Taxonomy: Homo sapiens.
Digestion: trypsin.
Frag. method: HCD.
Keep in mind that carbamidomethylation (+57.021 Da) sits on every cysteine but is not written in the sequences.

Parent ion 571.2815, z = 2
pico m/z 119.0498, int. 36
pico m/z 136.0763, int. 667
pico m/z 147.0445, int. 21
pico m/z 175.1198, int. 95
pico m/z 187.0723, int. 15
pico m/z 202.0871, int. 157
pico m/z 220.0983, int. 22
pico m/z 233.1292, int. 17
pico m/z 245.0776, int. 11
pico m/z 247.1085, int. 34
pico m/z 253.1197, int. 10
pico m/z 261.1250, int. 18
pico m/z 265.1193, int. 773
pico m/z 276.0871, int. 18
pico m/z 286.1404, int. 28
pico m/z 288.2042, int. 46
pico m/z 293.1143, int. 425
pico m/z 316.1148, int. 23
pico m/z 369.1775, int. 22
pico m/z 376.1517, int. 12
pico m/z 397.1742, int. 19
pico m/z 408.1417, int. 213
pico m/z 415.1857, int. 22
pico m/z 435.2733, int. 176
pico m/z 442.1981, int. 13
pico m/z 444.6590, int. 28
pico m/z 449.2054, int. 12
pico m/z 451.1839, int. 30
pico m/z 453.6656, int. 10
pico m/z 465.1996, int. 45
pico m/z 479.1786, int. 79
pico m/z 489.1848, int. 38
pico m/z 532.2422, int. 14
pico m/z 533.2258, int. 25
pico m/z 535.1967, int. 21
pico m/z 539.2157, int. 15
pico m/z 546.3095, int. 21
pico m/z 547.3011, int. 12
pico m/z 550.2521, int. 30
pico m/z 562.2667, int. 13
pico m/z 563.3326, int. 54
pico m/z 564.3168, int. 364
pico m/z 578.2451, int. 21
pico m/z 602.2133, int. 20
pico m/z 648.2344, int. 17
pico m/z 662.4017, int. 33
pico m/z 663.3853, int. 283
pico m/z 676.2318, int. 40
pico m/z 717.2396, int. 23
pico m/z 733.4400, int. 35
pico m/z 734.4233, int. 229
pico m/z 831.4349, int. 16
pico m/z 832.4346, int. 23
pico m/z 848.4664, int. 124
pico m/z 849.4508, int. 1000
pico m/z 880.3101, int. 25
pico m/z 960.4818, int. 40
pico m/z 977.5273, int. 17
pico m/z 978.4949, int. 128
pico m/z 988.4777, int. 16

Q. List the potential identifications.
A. YEDAVQ(+0.98)FIR, probability 99%

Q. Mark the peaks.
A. 849.4508: y(7) | 265.1193: a(2) | 136.0763: imm. Y | 293.1143: b(2) | 564.3168: y(4) | 663.3853: y(5) | 734.4233: y(6) | 408.1417: b(3) | 435.2733: y(3) | 978.4949: y(8) | 175.1198: y(1) | 479.1786: b(4) | 288.2042: y(2) | 960.4818: y(8)-H2O | 451.1839: a(4) | 550.2521: a(5) | 286.1404: int DAV | 316.1148: int EDA | 415.1857: int EDAV | 578.2451: b(5) | 546.3095: y(4)-H2O | 831.4349: y(7)-H2O | 187.0723: int DA | 245.0776: int ED

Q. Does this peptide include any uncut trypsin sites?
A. Zero.

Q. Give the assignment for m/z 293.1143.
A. m/z 293.1143 is due to b(2), that is, the first 2 residues (YE), charge 1+.